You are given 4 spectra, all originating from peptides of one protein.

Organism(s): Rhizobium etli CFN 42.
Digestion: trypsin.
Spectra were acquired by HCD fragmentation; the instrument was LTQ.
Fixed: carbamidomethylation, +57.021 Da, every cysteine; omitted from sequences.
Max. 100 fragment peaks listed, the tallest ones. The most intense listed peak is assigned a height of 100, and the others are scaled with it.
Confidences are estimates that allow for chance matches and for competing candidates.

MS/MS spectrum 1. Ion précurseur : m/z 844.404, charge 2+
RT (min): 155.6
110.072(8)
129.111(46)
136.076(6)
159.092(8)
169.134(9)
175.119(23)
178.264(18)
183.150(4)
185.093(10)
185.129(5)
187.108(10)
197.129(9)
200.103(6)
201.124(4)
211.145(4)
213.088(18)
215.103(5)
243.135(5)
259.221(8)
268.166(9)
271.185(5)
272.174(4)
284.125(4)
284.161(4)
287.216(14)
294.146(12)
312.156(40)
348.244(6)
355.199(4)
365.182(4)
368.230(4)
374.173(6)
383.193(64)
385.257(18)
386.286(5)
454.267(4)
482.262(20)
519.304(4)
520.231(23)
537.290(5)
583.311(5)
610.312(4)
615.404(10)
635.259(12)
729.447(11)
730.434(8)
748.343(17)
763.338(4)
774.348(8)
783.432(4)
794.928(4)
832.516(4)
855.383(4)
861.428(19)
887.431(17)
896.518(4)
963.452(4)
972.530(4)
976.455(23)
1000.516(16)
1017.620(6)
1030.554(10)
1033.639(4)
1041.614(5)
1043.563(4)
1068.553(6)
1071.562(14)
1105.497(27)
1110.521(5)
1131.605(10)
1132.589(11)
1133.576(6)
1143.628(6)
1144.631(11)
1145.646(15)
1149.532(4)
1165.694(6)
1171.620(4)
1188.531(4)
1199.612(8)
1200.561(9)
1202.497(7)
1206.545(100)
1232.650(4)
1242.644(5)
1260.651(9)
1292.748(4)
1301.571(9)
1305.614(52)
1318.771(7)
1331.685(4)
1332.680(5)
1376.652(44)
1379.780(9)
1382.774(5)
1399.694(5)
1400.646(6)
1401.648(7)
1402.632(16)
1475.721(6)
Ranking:
* DPVAVTEDILDNACR, 0.99
Marked peaks:
  1206.545 y10
  383.193 b4
  1305.614 y11
  1376.652 y12
  312.156 b3
  1105.497 y9
  175.119 y1
  976.455 y8
  520.231 y4
  482.262 b5
  861.428 y7
  213.088 b2
  748.343 y6
  635.259 y5
  294.146 b3-H2O
  185.093 a2
  268.166 int(PVA)
  169.134 int(PV-CO)
  197.129 int(PV)
  1475.721 y13
  583.311 b6
  365.182 b4-H2O
  201.124 int(VT)
  355.199 a4
  454.267 a5
  284.161 a3
  1188.531 y10-H2O

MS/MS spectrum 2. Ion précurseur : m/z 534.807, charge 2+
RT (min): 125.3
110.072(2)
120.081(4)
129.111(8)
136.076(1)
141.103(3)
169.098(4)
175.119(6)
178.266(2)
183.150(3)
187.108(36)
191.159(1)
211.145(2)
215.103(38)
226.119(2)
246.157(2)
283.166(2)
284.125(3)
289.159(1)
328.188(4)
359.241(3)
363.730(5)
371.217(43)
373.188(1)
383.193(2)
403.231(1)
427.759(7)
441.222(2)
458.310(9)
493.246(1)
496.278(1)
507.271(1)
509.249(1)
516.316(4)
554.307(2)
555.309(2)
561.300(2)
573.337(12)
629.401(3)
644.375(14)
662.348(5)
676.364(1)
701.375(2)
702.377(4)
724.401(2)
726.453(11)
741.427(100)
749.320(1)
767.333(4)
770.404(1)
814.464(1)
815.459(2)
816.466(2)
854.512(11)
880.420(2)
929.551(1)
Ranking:
* DVLPADVLAR, 0.99
Marked peaks:
  741.427 y7
  371.217 y7²⁺
  215.103 b2
  187.108 a2
  644.375 y6
  573.337 y5
  854.512 y8
  458.310 y4
  427.759 y8²⁺
  175.119 y1
  169.098 int(PA)
  328.188 b3
  141.103 int(PA-CO)
  183.150 int(LP-CO)
  284.125 int(PAD)
  359.241 y3
  211.145 int(LP)
  383.193 int(PADV)
  246.157 y2
  724.401 y7-NH3
  496.278 b5

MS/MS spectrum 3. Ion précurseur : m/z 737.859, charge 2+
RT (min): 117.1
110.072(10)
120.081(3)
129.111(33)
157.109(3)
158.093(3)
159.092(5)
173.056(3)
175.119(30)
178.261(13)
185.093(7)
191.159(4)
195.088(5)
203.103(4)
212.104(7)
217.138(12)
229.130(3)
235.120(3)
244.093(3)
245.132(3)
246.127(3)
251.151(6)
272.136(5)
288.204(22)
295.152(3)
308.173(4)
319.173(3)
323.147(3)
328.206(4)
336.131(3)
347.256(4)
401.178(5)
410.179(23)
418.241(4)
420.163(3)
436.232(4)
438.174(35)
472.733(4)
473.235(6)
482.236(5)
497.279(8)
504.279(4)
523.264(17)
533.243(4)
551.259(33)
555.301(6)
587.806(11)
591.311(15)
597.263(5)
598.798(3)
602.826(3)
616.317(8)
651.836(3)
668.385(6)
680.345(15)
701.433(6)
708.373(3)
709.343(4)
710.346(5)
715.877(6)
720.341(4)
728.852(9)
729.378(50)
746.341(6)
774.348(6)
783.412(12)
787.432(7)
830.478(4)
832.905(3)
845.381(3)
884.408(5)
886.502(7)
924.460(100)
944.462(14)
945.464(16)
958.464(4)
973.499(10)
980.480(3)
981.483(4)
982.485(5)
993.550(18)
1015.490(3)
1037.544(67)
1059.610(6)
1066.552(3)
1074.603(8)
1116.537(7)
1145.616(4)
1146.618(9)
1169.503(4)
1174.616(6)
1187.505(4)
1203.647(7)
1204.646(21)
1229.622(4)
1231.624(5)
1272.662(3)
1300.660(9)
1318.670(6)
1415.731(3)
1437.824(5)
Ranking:
* DGAGHLWFSSEIR, 0.99
Marked peaks:
  924.460 y7
  1037.544 y8
  438.174 b5
  551.259 b6
  175.119 y1
  410.179 a5
  288.204 y2
  523.264 a6
  680.345 y12²⁺
  591.311 y5
  587.806 y9²⁺
  110.072 imm H
  728.852 parent-H2O²⁺
  616.317 y10²⁺
  251.151 int(HL)
  195.088 int(GH)
  1231.624 y10
  159.092 imm W
  884.408 b8
  1187.505 b11
  308.173 int(GHL)
  1169.503 b11-H2O
  504.279 y4
  533.243 b6-H2O
  420.163 b5-H2O
  244.093 b3
  323.147 int(GAGH)
  158.093 y1-NH3
  157.109 y1-H2O
  651.836 y11²⁺
  120.081 imm F
  173.056 b2
Probable co-eluting peptide: RDEMIEALGTIAR (2+, m/z 737.89): b2 272.136, b3 401.178, y7 701.433, b6 774.348, y8 830.478, b7 845.381, b8 958.464, b9 1015.490, y10 1074.603, b10 1116.537, y11 1203.647, b11 1229.622, b12 1300.660, y12 1318.670

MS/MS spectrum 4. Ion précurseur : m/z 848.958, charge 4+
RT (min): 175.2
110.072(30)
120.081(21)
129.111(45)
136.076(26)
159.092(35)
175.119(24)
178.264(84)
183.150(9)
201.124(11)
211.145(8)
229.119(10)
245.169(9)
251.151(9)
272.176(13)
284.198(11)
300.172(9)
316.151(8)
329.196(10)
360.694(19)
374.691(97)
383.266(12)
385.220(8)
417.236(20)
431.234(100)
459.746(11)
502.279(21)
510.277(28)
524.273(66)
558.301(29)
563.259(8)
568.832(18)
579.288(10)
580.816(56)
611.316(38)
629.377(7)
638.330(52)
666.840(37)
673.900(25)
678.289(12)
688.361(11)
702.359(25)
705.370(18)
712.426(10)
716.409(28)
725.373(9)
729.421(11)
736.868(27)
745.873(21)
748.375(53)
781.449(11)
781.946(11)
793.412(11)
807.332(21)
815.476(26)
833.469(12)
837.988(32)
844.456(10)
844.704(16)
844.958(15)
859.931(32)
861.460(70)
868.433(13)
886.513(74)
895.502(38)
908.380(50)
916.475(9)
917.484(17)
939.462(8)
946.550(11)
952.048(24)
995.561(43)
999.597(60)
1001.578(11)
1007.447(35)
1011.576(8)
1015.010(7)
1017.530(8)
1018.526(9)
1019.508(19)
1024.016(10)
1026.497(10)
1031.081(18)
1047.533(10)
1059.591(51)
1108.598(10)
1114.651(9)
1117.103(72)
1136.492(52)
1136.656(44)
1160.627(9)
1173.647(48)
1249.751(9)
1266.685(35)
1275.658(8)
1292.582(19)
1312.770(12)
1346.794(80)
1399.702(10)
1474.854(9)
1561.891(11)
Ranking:
* DRLPEHLWLDGASLDLSQPLHLAVSNLLNR, 0.99
Marked peaks:
  431.234 b7²⁺
  374.691 b6²⁺
  1346.794 y12
  886.513 y8
  1117.103 y21²⁺
  861.460 b7
  524.273 b8²⁺
  999.597 y9
  580.816 b9²⁺
  748.375 b6
  638.330 b10²⁺
  1059.591 y20²⁺
  1173.647 y22²⁺
  1136.656 y10
  995.561 y18²⁺
  895.502 y16²⁺
  611.316 b5
  666.840 b11²⁺
  1266.685 y23²⁺
  159.092 imm W
  859.931 b15²⁺
  837.988 y15²⁺
  110.072 imm H
  716.409 y6
  736.868 b13-H2O²⁺
  815.476 y7
  673.900 y12²⁺
  702.359 b12²⁺
  175.119 y1
  952.048 y17²⁺
  745.873 b13²⁺
  1031.081 y19²⁺
  568.832 y10²⁺
  844.704 parent-NH3⁴⁺
  844.958 parent-NH3⁴⁺ 13C
  272.176 int(LW-CO)
  833.469 a7
  201.124 int(SL)
  781.946 y14²⁺ 13C
  793.412 b14-H2O²⁺
  284.198 int(LAV)
  729.421 y13-NH3²⁺
  781.449 y14²⁺
  1561.891 y14
  1047.533 b8
  1108.598 y21-NH3²⁺
  1024.016 b18²⁺
  229.119 int(LD)
  844.456 parent-H2O⁴⁺
  251.151 int(HL)
  183.150 int(LP-CO)
  300.172 int(LW)
  1474.854 y13
  1249.751 y11
  1160.627 b9
  916.475 b16²⁺
  1275.658 b10
  211.145 int(LP)
  385.220 b3
  316.151 int(SLD)
  1015.010 b18-H2O²⁺
  629.377 y5

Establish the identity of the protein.
asparagine synthase (glutamine-hydrolyzing) (asnB, Q2KC64).

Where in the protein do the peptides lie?
DGAGHLWFSSEIR (152-164), DPVAVTEDILDNACR (235-249), DRLPEHLWLDGASLDLSQPLHLAVSNLLNR (436-465), DVLPADVLAR (525-534).

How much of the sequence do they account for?
68 out of 613 residues (11%).